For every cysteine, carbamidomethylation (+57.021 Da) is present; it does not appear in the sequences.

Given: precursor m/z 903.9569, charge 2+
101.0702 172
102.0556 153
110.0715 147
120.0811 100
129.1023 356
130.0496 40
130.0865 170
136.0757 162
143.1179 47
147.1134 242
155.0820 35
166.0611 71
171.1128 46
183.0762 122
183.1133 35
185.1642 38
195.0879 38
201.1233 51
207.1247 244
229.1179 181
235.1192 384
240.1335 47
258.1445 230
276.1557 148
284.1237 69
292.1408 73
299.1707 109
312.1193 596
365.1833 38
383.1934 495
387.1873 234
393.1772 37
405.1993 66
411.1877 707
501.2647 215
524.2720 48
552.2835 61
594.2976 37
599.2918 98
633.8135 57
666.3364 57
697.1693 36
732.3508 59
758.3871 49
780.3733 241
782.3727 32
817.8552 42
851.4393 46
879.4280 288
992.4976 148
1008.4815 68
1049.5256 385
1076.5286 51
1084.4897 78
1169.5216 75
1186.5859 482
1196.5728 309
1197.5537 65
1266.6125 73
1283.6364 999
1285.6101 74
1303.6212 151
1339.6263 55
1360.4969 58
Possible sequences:
1) [Gln->pyro-Glu]-QAEVLPHGLFNNVEEK (confidence 0.99)
Chemical formula: C81H123N21O26
Mass error: +2.5 ppm
Protein match: methylaspartate ammonia-lyase (TPE_1176, S6A3L3)
Protein positions: 188-203
Residues whose order the peaks leave open: Q1-A2, N11-V13
Assignments: Imm-Q = 101.0702; Imm-E = 102.0556; Imm-H = 110.0715; Imm-F = 120.0811; y1-H2O = 129.1023; y1-NH3 = 130.0865; int. GL-CO = 143.1179; y1 = 147.1134; a2 = 155.0820; int. GL = 171.1128; b2 = 183.0762; int. HG = 195.0879; int. EV-CO = 201.1233; int. PH-CO = 207.1247; int. EV = 229.1179; int. PH = 235.1192; y2-H2O = 258.1445; y2 = 276.1557; a3 = 284.1237; int. PHG = 292.1408; b3 = 312.1193; a4 = 383.1934; y3-H2O = 387.1873; b4-H2O = 393.1772; y3 = 405.1993; b4 = 411.1877; b5 = 524.2720; y11-NH3 2+ = 633.8135; int. PHGLFN = 666.3364; y6 = 732.3508; b7 = 758.3871; y7 = 879.4280; y8 = 992.4976; y9 = 1049.5256; y10 = 1186.5859; y11-NH3 = 1266.6125; y11 = 1283.6364

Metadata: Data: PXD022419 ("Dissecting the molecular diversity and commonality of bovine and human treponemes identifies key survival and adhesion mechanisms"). enzyme=trypsin. Run on Q Exactive.